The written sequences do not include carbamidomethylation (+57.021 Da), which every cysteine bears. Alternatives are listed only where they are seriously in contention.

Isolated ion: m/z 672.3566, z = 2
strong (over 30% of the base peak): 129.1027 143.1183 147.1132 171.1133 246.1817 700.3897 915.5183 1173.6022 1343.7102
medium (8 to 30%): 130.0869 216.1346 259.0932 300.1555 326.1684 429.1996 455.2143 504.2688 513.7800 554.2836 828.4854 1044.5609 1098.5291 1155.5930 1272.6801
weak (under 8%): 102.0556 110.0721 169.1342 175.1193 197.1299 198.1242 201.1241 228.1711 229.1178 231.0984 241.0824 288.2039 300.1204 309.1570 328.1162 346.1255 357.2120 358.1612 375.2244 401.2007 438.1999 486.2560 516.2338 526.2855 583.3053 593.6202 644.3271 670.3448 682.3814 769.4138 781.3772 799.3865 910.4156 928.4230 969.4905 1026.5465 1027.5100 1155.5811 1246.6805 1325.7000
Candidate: AVEESKPVEEVK
Estimated probability: 0.99
Mods: none | Theoretical neutral mass: 1342.6980 Da | Explained intensity: 90% | Bonds covered: 10 of 11 | Organism: Sordaria macrospora | Precursor neutral mass: 1342.699 Da | Residues the ladder does not order: P7-V8
Annotated peaks:
  1343.7102 parent
  143.1183 a2
  700.3897 y6
  1173.6022 y10
  171.1133 b2
  129.1027 y1-H2O
  915.5183 y8
  147.1132 y1
  246.1817 y2
  1155.5930 y10-H2O
  1044.5609 y9
  455.2143 internal PVEE
  216.1346 internal SK
  130.0869 y1-NH3
  300.1555 b3
  1098.5291 b10
  1272.6801 y11
  259.0932 internal EE
  828.4854 y7
  554.2836 internal PVEEV
  513.7800 y9-H2O++
  504.2688 y4
  429.1996 b4
  357.2120 y3-H2O
  241.0824 internal EE-H2O
  102.0556 imm E
  346.1255 internal EES
  375.2244 y3
  229.1178 internal VE
  682.3814 y6-H2O
  516.2338 b5
  328.1162 internal EES-H2O
  231.0984 internal EE-CO
  358.1612 internal VEE
  201.1241 internal VE-CO
  486.2560 y4-H2O
  1026.5465 y9-H2O
  197.1299 internal PV
  228.1711 y2-H2O
  969.4905 b9
  644.3271 b6
  169.1342 internal PV-CO
  198.1242 internal SK-H2O

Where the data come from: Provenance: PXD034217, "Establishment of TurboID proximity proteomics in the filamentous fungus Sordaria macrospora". Organism of origin: Sordaria macrospora. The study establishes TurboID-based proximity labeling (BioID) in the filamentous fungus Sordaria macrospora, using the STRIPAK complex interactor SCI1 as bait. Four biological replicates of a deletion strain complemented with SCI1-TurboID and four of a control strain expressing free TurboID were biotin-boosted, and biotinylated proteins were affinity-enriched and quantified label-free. Sample details: material: mycelium; medium: Sordaria Westergaard's medium with 50 nM biotin and 40 mg/L arginine; time: 4 days growth; treatment: biotin boost 10 µM, 30 min; extract: biotin affinity purification (Strep-Tactin). Proteolysis was carried out with trypsin. Spectrometer: Q Exactive HF. Fragments with a clear isotope pattern were recalculated as singly charged ions.